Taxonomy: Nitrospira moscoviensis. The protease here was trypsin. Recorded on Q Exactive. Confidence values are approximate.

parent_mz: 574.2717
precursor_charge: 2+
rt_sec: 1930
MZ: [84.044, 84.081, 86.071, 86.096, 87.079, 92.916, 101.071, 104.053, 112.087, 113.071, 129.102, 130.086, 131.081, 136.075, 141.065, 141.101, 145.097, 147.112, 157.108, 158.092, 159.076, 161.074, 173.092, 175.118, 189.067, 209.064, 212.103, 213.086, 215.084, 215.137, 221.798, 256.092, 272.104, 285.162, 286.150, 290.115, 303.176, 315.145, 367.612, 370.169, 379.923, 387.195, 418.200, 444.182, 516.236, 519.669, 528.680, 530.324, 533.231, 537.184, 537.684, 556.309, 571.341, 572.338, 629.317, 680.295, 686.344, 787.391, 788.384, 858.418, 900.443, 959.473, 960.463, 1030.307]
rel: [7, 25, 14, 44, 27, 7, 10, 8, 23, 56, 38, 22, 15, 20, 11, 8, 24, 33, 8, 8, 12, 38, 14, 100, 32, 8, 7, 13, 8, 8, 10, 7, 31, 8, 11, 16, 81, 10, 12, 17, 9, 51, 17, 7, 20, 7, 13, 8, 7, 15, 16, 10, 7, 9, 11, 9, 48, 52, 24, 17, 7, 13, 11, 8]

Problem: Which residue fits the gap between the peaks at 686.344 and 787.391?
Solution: The two peaks differ by 101.047; this matches threonine (T), residue mass 101.048.

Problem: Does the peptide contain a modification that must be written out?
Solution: No modifications to list.

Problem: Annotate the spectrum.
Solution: y1 175.118, y7 787.391, y3 387.195, y6 686.344, immonium L/I 86.096, a2 161.074, b2 189.067, b3-H2O 272.104, int TA-CO 145.097, immonium R-NH3 112.087, y4 516.236, y3-NH3 370.169, y8 858.418, b3 290.115, int TG-CO 131.081, int TA 173.092, y9 959.473, int PD 213.086, int TG 159.076, int TG-H2O 141.065, y5 629.317, immonium M 104.053, y1-NH3 158.092, y1-H2O 157.108, immonium E-H2O 84.044, b5-H2O 444.182

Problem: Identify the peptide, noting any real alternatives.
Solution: GMTATGLEPDR, almost certain